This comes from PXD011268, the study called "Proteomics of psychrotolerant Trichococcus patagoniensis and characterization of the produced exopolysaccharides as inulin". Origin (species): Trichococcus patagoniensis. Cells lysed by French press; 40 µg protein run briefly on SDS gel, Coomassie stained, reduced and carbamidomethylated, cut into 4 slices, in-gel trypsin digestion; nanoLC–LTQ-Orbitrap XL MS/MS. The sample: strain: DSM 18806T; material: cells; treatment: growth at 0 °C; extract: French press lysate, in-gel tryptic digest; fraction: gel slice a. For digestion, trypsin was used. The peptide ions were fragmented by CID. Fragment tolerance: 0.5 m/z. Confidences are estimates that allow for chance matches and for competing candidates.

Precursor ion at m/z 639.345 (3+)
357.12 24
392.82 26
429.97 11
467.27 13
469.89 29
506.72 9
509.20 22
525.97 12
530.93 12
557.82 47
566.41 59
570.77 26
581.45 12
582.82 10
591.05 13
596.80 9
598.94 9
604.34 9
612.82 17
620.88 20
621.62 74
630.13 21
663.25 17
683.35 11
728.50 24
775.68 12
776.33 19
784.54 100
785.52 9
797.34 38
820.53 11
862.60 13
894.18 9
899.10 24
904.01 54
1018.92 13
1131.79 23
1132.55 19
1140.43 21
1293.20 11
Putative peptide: M(ox)TATELLQLDPGAVLAEK
Estimated confidence: probable
Competing matches: none
Mods: oxidation on M1 | Monoisotopic mass: 1914.9972 Da | Share of listed intensity explained: 40% | Bonds covered: 6 of 17
What each peak is: 392.82: y8++, 506.72: y10++, 509.20: b9++, 557.82: b10-H2O++, 566.41: b10++, 570.77: y11++, 630.13: y6, 663.25: b6, 776.33: b7, 784.54: y8, 1140.43: y11